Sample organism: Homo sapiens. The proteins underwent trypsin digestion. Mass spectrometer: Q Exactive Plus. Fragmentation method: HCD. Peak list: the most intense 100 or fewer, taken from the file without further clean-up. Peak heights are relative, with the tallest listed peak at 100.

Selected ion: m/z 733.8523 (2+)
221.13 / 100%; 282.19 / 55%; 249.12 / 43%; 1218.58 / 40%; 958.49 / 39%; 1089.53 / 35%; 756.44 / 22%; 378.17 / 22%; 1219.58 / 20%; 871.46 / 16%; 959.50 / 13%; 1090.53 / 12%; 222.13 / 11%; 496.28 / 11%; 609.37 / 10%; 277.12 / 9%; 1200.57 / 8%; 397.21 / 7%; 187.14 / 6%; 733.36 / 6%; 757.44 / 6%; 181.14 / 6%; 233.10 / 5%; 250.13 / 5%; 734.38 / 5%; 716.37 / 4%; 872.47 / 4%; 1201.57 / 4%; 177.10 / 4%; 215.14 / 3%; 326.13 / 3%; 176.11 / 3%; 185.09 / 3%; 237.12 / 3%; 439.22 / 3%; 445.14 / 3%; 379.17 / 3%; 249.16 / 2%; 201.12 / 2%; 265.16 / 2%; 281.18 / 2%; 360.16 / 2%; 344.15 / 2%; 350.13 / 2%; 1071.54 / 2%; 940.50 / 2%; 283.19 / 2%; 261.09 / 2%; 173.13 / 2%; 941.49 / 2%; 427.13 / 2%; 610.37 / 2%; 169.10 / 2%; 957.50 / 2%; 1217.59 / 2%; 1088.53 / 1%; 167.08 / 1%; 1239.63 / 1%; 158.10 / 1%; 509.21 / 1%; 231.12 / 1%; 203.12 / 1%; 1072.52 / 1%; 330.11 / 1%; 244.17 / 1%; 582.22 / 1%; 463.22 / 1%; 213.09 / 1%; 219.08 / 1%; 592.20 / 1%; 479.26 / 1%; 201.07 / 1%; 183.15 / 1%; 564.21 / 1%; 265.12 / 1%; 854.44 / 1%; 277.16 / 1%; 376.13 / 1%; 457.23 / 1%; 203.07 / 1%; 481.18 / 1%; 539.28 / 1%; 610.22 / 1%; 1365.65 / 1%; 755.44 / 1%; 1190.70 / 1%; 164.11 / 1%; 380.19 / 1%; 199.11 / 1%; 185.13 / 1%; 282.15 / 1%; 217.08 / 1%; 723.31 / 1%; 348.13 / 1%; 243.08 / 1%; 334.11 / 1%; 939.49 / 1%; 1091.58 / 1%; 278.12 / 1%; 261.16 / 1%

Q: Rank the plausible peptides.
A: TFEMSDFIVDTR(+6)
Est. probability: 99%

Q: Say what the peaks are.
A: y1-NH3 (164.11), y1 (181.14), internal MS-H2O (201.07), internal SD (203.07), internal DT (217.08), internal MS (219.08), a2 (221.13), a2+i (222.13), b2-H2O (231.12), internal EM-CO (233.10), internal EM-H2O (243.08), b2 (249.12), b2+i (250.13), internal EM (261.09), internal FI (261.16), y2-NH3 (265.16), internal FE (277.12), internal FE+i (278.12), y2 (282.19), y2+i (283.19), internal MSD (334.11), internal SDF (350.13), b3-H2O (360.16), b3 (378.17), b3+i (379.17), y3-NH3 (380.19), y3 (397.21), internal SDFI (463.22), y4-NH3 (479.26), internal MSDF (481.18), y4 (496.28), b4 (509.21), y5 (609.37), y5+i (610.37), y6 (756.44), y6+i (757.44), y7-NH3 (854.44), y7 (871.46), y7+i (872.47), y8 (958.49), y8+i (959.50), y9 (1089.53), y9+i (1090.53), y10-H2O (1200.57), y10-H2O+i (1201.57), y10 (1218.58), y10+i (1219.58), y11 (1365.65)

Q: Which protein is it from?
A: Filamin-B (FLNB, O75369), residues 2017 to 2028.

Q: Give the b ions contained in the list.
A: b2, b3 and b4.